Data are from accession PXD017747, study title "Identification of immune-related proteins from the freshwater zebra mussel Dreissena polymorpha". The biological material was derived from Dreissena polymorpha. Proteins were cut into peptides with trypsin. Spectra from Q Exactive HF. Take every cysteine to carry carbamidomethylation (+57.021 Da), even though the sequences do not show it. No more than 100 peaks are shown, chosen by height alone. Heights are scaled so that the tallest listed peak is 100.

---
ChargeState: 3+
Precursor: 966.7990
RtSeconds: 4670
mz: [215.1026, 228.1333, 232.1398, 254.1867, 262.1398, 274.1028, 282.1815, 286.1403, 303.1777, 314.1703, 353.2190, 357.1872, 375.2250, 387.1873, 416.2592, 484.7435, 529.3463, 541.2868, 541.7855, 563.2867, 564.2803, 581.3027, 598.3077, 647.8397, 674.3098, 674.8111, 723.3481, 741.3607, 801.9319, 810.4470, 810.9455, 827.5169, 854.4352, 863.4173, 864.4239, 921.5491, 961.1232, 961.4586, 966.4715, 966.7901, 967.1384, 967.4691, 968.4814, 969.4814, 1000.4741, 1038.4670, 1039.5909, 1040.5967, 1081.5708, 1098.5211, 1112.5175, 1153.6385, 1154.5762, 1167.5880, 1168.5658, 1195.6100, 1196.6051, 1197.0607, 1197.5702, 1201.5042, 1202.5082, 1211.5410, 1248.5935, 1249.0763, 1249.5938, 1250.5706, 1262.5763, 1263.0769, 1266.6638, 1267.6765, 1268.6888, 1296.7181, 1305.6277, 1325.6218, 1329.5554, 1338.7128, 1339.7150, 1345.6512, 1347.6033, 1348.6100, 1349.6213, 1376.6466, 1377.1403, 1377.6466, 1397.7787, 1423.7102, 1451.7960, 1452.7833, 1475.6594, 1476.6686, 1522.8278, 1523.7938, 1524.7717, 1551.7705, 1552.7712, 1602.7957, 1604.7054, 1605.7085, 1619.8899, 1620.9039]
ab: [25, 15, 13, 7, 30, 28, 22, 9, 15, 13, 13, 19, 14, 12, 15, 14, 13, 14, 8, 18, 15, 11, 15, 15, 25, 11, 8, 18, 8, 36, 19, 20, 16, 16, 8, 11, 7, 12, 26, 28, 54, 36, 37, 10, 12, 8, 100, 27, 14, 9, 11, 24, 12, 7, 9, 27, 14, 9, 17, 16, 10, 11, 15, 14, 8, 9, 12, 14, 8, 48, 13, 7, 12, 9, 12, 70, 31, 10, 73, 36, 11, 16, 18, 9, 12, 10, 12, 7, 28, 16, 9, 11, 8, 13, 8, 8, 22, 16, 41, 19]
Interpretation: not identified
Precursor neutral mass: 2897.375 Da